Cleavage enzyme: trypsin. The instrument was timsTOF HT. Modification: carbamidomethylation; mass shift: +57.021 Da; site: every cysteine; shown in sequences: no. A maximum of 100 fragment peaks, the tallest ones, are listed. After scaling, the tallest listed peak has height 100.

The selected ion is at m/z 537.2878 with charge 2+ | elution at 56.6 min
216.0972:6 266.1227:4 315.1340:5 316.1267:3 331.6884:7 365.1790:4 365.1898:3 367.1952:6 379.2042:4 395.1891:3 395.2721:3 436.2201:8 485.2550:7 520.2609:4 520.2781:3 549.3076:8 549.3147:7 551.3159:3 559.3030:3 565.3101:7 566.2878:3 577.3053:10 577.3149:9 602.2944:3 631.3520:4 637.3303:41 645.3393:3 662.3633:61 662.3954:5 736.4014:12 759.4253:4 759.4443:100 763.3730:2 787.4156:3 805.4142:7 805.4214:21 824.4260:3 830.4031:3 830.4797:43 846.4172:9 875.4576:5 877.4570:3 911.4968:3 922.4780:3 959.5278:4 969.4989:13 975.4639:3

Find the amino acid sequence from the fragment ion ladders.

The precursor, m/z 537.2878 with charge state 2+, has neutral mass 1072.561 Da.

For the y series, read from the C-terminus and start from water plus a proton (19.018):
y? 365.1898: +346.1720 = a gap (residues unknown)
y? 436.2201: +71.0303 = A
y? 549.3076: +113.0875 = L/I
y? 662.3954: +113.0878 = L/I
y? 759.4443: +97.0489 = P
y? 830.4797: +71.0354 = A
y? 959.5278: +129.0481 = E
Taking the last y ion from MH+ leaves 114.04 = N

That gives NEAPLLA{346.1720}; these steps do not settle the rest. I and L are not distinguished.

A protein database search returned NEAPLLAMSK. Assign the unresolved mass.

- MSK: calculated 346.167, observed 346.1720
Peptide mass: 1072.559 Da (calculated).

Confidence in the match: almost certain, 99%
Peak identities:
- y(7), 759.4443
- y(8), 830.4797
- y(5), 549.3076
- y(4), 436.2201
- a(2), 216.0972
- b(3), 315.1340
- y(6), 662.3954
- y(9), 959.5278
- y(3), 365.1898